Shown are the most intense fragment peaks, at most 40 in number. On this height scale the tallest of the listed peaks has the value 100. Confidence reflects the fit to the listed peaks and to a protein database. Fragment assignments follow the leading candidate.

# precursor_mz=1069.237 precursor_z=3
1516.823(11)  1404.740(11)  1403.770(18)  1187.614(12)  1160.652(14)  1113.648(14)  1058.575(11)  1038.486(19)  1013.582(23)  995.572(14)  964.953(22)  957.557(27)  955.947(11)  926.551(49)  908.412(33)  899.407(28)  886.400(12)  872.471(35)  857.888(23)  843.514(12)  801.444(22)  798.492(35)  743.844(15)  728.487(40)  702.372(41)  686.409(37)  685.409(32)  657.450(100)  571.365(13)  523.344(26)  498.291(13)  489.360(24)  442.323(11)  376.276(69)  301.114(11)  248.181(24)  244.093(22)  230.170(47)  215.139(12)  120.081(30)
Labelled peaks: 376.276 y1+ +K(tmt) | 489.360 y2+ +L | 657.450 y4+ +PA | 728.487 y5+ +A | 843.514 y6+ +D | 957.557 y7+ +N | 1113.648 y9+ +GV | 442.323 b2+ +(tmt)-IV | 571.365 b3+ +E | 685.409 b4+ +N | 798.492 b5+ +L | 926.551 b6+ +Q | 1013.582 b7+ +S | 1160.652 b8+ +F | 1516.823 b11+ +NEI | 995.572 b7-H2O+ | 215.139 internal IT | 244.093 internal EN | 301.114 internal NDA | 120.081 imm(F) | 230.170 cleaved tag
Best hit: (tmt)-IVENLQSFNEITAMTGDGVNDAPALK(tmt) (confidence 99%)
Modified residues: a TMT 6/10/11-plex tag on the N-terminus and a TMT 6/10/11-plex tag on K26
Chemical formula: C134[13C]8H231N33[15N]2O46S
Monoisotopic mass: 3204.6742 Da
Explained intensity: 59%
Protein: Sarcoplasmic/endoplasmic reticulum calcium ATPase 3 (Atp2a3, P18596)
Position in protein: 687-712
Measured neutral mass: 3204.689 Da
Stretches of unproven order: I1-V2, N9-I11, T12-D17, G18-V19, P23-A24

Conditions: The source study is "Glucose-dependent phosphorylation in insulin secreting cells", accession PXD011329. organism=Rattus norvegicus. Sample conditions: strain: INS-1E; material: cell lysate; medium: Krebs-Ringer bicarbonate HEPES buffer; extract: TiO2 phosphopeptide-enriched; multiplexed conditions: high glucose 16.7 mM and low glucose 2.5 mM at 5, 30 and 60 min. The digest was prepared with trypsin. Acquisition instrument: LTQ Orbitrap Elite.